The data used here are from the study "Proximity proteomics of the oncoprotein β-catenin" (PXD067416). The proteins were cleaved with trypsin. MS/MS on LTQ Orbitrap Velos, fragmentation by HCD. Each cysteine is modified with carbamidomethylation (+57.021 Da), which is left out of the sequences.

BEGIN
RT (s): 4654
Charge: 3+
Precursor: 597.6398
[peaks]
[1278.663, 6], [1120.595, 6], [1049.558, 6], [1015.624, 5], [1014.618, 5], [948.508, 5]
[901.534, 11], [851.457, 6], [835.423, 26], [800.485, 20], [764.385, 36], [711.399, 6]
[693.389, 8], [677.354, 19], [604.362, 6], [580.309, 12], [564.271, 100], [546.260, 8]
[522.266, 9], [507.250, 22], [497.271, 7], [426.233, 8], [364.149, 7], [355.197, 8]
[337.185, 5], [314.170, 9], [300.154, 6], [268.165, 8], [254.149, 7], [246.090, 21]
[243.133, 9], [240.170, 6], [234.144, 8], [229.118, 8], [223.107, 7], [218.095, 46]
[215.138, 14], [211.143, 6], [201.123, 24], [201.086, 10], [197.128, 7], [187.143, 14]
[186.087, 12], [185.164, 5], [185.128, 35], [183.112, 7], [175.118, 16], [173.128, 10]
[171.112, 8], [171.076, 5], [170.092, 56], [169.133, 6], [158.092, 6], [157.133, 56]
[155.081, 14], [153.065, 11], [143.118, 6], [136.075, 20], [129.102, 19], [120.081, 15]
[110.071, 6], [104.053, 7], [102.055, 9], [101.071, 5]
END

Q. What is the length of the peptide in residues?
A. Its length is 19 residues.

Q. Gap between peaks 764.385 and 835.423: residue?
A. Spacing 71.038 -> alanine (A), residue mass 71.037.

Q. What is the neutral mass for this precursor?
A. 1789.898 Da, the result of (m/z minus 1.00728) times 3.

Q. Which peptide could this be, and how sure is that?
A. NMPGLSAATLASLGGTSSR [confident]

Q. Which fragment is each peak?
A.
  104.053 immonium M
  158.092 y_1-NH3+
  175.118 y_1+
  218.095 a_2+
  246.090 b_2+
  268.165 PGL internal
  355.197 PGLS internal
  426.233 PGLSA internal
  497.271 PGLSAA internal
  507.250 y_5+
  546.260 y_6-H2O+
  564.271 y_6+
  677.354 y_7+
  764.385 y_8+
  835.423 y_9+
  948.508 y_10+
  1049.558 y_11+
  1120.595 y_12+
  1278.663 y_14+
Further peaks fit a co-eluting peptide: ALEVAEYLTPVLKESK (3+), giving b_2+ 185.128, y_2+ 234.144, b_3+ 314.170, y_5+ 604.362, y_7+ 800.485, y_8+ 901.534, y_9+ 1014.618